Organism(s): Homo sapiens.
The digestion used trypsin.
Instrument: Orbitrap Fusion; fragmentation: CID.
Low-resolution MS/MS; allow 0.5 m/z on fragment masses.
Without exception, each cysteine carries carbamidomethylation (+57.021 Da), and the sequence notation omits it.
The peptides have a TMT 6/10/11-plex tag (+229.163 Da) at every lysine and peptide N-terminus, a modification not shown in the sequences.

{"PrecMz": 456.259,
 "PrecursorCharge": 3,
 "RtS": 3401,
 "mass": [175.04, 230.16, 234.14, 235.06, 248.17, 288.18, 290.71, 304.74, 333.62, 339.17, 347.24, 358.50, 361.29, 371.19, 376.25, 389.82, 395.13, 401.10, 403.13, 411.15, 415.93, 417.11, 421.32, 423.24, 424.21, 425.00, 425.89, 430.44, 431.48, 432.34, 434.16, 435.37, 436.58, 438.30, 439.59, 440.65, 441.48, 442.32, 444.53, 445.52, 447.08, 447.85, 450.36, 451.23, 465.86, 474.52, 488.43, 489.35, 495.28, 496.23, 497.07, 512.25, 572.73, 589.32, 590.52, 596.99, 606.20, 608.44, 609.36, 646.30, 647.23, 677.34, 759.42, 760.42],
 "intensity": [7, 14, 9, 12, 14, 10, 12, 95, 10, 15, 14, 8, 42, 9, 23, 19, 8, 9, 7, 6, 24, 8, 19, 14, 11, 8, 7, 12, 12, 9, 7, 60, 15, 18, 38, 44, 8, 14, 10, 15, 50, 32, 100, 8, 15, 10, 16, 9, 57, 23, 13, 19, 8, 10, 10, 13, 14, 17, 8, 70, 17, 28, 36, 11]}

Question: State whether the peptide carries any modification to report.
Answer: No, there is none to report.

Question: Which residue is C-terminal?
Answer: It is arginine (R).

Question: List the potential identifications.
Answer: QHLLGTSPER (very high, 99%)

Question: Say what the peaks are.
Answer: 175.04 = y1 | 401.10 = y3 | 589.32 = y5 | 646.30 = y6 | 759.42 = y7 | 495.28 = b2 | 248.17 = b2(2+) | 608.44 = b3 | 304.74 = b3(2+) | 361.29 = b4(2+) | 389.82 = b5(2+) | 440.65 = b6(2+) | 596.99 = b9(2+) | 450.36 = precursor-H2O(3+) | 496.23 = b2 13C | 609.36 = b3 13C | 647.23 = y6 13C | 760.42 = y7 13C

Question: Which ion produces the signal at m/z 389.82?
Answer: m/z 389.82, ion b5(2+), the first 5 residues (QHLLG), charge 2+.